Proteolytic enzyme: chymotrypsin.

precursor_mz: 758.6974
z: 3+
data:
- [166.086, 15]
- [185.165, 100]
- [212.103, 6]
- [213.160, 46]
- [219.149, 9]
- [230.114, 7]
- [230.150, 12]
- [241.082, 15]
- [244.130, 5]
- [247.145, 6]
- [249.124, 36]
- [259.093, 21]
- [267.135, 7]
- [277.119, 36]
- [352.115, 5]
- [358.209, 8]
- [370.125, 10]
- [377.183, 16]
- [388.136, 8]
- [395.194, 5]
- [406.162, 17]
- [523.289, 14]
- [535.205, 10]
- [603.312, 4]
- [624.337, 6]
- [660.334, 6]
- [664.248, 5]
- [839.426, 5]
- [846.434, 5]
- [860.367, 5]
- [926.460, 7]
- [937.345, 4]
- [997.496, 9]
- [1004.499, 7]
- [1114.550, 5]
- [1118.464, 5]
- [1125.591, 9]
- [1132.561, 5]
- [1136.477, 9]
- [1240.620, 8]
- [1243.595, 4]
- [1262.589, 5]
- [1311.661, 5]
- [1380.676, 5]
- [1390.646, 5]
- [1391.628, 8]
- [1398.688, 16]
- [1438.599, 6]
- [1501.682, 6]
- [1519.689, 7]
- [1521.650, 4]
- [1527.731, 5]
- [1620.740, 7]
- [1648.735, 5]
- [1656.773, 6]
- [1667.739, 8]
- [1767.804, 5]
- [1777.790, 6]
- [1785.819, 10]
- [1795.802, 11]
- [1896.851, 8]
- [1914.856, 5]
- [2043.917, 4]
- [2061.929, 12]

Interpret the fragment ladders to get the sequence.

Precursor (3+) at m/z 758.6974: neutral mass 2273.070 Da.

Here is the y series, read from the C-terminus and starting from water plus a proton (19.018):
y1 166.086: +147.068 = F
y2 267.135: +101.049 = T
y3 395.194: +128.059 = Q
y4 523.289: +128.095 = K
y5 624.337: +101.048 = T
y7 839.426: +215.089 = perhaps N + T, or Q + S (order unknown)
y8 926.460: +87.034 = S
y9 997.496: +71.036 = A
y10 1125.591: +128.095 = K
y11 1240.620: +115.029 = D
y12 1311.661: +71.041 = A
y13 1398.688: +87.027 = S
y14 1527.731: +129.043 = E
y15 1656.773: +129.042 = E
y16 1785.819: +129.046 = E
y17 1914.856: +129.037 = E
y18 2061.929: +147.073 = F
Delta (MH+ - last y): 212.15 = perhaps L/I + V (order unknown)

These steps get as far as [gap 212.15]FEEEESADKAS[gap 215.089]TKQTF, leaving the gaps open.

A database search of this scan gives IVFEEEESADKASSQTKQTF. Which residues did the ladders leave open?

IV weighs 212.152, for the gap of 212.15.
SQ weighs 215.091, for the gap of 215.089.
Total: 2273.070 Da calculated, 2273.070 Da from the precursor.

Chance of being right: 0.99
Fragment annotation: a2 (185.17) | b2 (213.16) | int(FE) (277.12) | y2-H2O (249.12) | int(EE) (259.09) | int(FEE) (406.16) | y3-H2O (377.18) | y13 (1398.69) | int(EE-H2O) (241.08) | y1 (166.09) | y4 (523.29) | int(TK) (230.15) | y18 (2061.93) | int(FEEE) (535.21) | int(EEE-H2O) (370.13) | y16 (1785.82) | y10 (1125.59) | int(VF-CO) (219.15) | y9 (997.50) | y17-H2O (1896.85) | int(EEE) (388.14) | y11 (1240.62) | int(QTK) (358.21) | y2 (267.14) | y8 (926.46) | int(QT) (230.11) | y5 (624.34) | y15 (1656.77) | int(QT-H2O) (212.10) | int(VF) (247.15) | y12 (1311.66) | y3 (395.19) | y14 (1527.73) | y17 (1914.86) | y7 (839.43) | y13-H2O (1380.68) | y16-H2O (1767.80) | int(DK) (244.13) | y18-H2O (2043.92)